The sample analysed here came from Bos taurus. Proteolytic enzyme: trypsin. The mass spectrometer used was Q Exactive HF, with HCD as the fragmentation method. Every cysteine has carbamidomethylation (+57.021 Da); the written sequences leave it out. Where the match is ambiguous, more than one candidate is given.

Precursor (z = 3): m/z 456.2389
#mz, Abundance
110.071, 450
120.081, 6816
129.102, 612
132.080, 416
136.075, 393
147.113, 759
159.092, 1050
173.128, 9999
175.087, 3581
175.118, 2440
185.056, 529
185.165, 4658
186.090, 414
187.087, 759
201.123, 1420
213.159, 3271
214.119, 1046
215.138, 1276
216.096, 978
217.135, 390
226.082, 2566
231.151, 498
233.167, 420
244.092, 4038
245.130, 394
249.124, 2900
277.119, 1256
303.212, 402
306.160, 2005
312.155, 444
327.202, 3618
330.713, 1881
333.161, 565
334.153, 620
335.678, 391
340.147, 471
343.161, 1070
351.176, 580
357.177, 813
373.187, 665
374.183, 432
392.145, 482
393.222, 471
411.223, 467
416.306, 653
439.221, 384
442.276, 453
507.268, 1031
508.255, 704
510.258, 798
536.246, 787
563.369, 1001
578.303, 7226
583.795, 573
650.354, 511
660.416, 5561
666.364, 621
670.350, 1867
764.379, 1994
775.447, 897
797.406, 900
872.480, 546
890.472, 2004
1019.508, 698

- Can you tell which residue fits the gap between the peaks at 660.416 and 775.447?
  The step is 115.031; aspartate (D) has residue mass 115.027 and matches it.

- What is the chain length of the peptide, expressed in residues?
  Number of residues: 11.

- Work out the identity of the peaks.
  175.118 y_1 | 303.212 y_2 | 416.306 y_3 | 563.369 y_4 | 660.416 y_5 | 330.713 y_5++ | 775.447 y_6 | 890.472 y_7 | 1019.508 y_8 | 510.258 y_8++ | 583.795 y_9++ | 201.123 b_2 | 872.480 y_7-H2O | 173.128 a_2 | 392.145 FED internal | 120.081 Imm-F

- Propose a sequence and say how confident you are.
  TVFEDDPFLKR
Estimated confidence: 99%
Next best: none in contention
Likely also present: FWANFAR (2+, m/z 456.23): 334.153 b_2 | 393.222 y_3 | 507.268 y_4 | 578.303 y_5 | 764.379 y_6